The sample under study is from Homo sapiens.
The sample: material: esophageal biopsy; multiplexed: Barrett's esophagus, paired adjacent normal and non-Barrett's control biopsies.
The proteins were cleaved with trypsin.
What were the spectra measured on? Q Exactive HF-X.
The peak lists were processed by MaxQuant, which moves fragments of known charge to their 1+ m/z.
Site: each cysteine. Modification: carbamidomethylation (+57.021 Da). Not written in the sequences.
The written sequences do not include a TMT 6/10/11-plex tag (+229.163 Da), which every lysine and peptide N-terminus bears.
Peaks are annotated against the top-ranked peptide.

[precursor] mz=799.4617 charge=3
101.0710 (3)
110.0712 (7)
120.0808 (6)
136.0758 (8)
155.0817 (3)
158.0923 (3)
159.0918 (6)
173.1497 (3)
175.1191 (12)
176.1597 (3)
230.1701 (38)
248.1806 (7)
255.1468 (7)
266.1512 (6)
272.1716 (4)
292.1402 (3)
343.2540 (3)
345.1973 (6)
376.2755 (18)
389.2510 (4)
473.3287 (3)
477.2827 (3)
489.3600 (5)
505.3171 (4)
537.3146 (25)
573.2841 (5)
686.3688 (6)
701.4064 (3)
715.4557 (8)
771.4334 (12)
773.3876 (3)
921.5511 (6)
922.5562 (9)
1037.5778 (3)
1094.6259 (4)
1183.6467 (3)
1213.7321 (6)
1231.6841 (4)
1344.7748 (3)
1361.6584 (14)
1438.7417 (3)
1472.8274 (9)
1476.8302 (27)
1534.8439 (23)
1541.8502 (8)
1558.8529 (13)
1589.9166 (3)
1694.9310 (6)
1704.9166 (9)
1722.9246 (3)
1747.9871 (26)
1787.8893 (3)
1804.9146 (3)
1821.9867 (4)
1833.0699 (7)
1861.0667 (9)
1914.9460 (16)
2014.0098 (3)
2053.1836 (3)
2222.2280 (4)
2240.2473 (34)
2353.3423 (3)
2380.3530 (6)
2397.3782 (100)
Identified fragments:
175.1191	y1 +R
272.1716	y2 +P
537.3146	y5 +PPA
921.5511	y9
1183.6467	y11 +FD
345.1973	b1 +D
573.2841	b3 +NN
686.3688	b4 +L
1213.7321	b7 +LGK
158.0923	y1-NH3
255.1468	y2-NH3
120.0808	immonium F
230.1701	tag ion
Best candidate: DNNLLGKFDLTGIPPAPR
Assignment confidence: 90%
PTMs: only the fixed ones; Calculated mass: 2395.3629 Da; Protein: Heat shock-related 70 kDa protein 2 (HSPA2, P54652); Protein positions: 455-472; Organism: Homo sapiens; Precursor neutral mass: 2395.363 Da